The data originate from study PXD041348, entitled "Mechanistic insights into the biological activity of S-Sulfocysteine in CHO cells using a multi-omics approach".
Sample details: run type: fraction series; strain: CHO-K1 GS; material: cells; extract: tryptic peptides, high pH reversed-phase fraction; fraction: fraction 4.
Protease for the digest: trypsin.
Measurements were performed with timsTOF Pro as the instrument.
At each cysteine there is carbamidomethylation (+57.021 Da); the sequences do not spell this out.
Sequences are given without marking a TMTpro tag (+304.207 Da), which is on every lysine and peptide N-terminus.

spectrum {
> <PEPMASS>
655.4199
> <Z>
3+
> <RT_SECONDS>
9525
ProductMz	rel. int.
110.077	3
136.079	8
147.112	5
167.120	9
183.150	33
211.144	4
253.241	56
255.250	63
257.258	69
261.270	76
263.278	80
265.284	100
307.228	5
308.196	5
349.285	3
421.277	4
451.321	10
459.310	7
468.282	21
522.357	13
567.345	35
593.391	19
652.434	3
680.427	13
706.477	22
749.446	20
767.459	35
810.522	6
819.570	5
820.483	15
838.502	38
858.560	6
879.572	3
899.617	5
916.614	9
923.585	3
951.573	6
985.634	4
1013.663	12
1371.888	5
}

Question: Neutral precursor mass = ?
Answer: With 1.00728 as the proton mass, (m/z − 1.00728) × 3 = 1963.238 Da.

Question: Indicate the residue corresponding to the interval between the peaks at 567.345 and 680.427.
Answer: The distance between the peaks is 113.082, which fits the residue mass of leucine or isoleucine (L/I), 113.084.

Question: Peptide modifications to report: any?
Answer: Nope.

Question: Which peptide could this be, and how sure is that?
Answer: YVISAIPPILAAK
Confidence: confident, 99%
Alternatives: nothing close

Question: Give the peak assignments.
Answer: y1 451.321; y2 522.357; y3 593.391; y4 706.477; y5 819.570; y6 916.614; y7 1013.663; b1 468.282; b2 567.345; b3 680.427; b4 767.459; b5 838.502; b6 951.573; b4-H2O 749.446; b5-H2O 820.483; a3 652.434; a6 923.585; internal-IPP 308.196; internal-IPPI 421.277